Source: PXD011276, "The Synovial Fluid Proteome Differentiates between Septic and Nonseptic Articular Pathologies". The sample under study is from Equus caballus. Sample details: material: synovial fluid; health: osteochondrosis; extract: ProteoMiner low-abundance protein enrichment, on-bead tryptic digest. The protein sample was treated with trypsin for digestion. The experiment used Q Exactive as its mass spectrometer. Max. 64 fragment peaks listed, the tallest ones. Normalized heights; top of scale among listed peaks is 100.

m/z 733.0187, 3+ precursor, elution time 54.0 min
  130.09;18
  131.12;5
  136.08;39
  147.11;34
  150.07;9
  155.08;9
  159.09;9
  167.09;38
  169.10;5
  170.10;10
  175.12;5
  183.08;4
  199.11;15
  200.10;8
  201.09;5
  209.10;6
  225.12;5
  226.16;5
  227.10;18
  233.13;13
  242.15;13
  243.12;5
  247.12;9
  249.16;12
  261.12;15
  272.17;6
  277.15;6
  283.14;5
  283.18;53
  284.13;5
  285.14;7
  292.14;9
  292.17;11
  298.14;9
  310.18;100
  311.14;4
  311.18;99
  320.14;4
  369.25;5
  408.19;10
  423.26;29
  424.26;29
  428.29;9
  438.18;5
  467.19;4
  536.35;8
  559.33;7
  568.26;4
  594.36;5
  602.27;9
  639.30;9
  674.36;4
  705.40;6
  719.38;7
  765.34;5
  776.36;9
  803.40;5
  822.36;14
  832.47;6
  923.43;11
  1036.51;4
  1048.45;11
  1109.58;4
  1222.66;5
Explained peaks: 130.09 y1-NH3 | 136.08 imm Y | 147.11 y1 | 167.09 a1 | 284.13 internal-GPE | 292.14 b2 | 292.17 y2-H2O | 310.18 y2 | 408.19 internal-PYF | 467.19 internal-HAEE | 568.26 y4 | 602.27 b4 | 639.30 y5 | 765.34 b5 | 776.36 y6 | 822.36 b6 | 923.43 y7 | 1036.51 y8 | 1048.45 b8
Possible sequences: {"[+57.0215]-HPYFYGPELLFHAEEYK": 0.50, "H[+57.0215]PYFYGPELLFHAEEYK": 0.20}
These differ only in where the modification sits.